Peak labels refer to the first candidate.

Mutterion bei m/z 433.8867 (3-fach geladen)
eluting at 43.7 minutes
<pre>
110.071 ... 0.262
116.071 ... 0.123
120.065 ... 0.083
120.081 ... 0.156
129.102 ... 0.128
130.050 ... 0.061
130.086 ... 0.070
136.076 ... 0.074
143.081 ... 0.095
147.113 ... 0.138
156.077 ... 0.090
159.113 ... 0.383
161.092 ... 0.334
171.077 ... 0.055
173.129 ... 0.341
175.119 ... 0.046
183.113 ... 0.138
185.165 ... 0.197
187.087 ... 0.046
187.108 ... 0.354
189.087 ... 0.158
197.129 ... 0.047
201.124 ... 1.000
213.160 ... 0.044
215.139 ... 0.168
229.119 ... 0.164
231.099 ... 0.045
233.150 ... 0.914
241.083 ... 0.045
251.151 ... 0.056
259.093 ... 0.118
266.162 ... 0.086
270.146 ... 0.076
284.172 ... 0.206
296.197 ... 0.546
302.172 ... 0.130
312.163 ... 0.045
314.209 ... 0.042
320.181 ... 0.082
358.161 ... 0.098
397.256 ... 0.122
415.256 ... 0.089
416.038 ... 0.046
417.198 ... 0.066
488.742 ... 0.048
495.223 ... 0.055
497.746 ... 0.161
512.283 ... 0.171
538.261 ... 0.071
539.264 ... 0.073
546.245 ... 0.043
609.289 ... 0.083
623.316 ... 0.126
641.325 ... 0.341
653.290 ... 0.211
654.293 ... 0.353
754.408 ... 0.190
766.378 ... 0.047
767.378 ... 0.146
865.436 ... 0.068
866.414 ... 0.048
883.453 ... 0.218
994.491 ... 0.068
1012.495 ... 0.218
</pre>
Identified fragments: 147.113 is y1, 284.172 is y2, 397.256 is y3, 512.283 is y4, 641.325 is y5, 754.408 is y6, 883.453 is y7, 1012.495 is y8, 189.087 is b2, 417.198 is b4, 546.245 is b5, 129.102 is y1-H2O, 130.086 is y1-NH3, 266.162 is y2-H2O, 623.316 is y5-H2O, 312.163 is y5-H2O²⁺, 865.436 is y7-H2O, 994.491 is y8-H2O, 497.746 is y8-H2O²⁺, 171.077 is b2-H2O, 270.146 is b3-H2O, 161.092 is a2, 358.161 is VEE internal, 495.223 is EDLH internal, 110.071 is H immonium
Shortlist:
  TSVEEIEDLHK: almost certain, 99%
Precursor error: +2.2 ppm
Explained intensity: 34%
From protein: Epoxide hydrolase (ephx5, A0A8M9QAE5)
Location: 79-89
Measured neutral mass: 1298.638 Da
Order not shown by the fragments: T1-S2

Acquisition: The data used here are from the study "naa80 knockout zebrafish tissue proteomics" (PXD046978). The sample derives from Danio rerio. Protein digestion was performed with trypsin. Tandem mass spectra were obtained on Orbitrap Exploris 480 by means of HCD fragmentation.